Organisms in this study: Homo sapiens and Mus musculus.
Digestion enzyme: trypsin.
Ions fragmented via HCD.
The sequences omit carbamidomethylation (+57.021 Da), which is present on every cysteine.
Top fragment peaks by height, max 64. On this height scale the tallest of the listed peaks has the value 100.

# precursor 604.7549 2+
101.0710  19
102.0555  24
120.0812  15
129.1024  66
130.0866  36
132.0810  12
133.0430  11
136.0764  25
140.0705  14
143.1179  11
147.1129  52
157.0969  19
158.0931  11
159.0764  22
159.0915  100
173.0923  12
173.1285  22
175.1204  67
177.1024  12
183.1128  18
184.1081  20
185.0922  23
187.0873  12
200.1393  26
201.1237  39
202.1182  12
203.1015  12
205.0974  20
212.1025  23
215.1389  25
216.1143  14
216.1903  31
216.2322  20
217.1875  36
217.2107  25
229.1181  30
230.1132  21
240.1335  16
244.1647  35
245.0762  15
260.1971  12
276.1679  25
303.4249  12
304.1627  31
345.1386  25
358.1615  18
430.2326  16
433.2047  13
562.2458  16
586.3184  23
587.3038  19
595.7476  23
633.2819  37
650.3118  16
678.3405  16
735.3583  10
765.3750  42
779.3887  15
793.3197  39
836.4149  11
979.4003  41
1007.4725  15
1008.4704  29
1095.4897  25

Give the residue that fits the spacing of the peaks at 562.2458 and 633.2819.
The distance between the peaks is 71.0361, which fits the residue mass of alanine (A), 71.0371.

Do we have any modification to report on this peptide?
None.

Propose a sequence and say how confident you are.
QTWCAEEER [0.99]

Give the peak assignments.
175.12	y1
304.16	y2
433.20	y3
562.25	y4
633.28	y5
793.32	y6
979.40	y7
230.11	b2
158.09	y1-NH3
212.10	b2-H2O
101.07	a1
202.12	a2
595.75	precursor-H2O++
102.06	imm(E)
133.04	imm(C(cam))
159.09	imm(W)

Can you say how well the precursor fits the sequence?
That is an error of +2.0 ppm, since the calculated m/z is 604.7537.

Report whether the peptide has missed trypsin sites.
There are none.

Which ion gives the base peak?
m/z 159.0915 is assigned as imm(W), that is, the immonium ion of tryptophan.

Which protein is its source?
Mucin-19 (Muc19, Q6PZE0, Mus musculus), residues 7412 to 7420.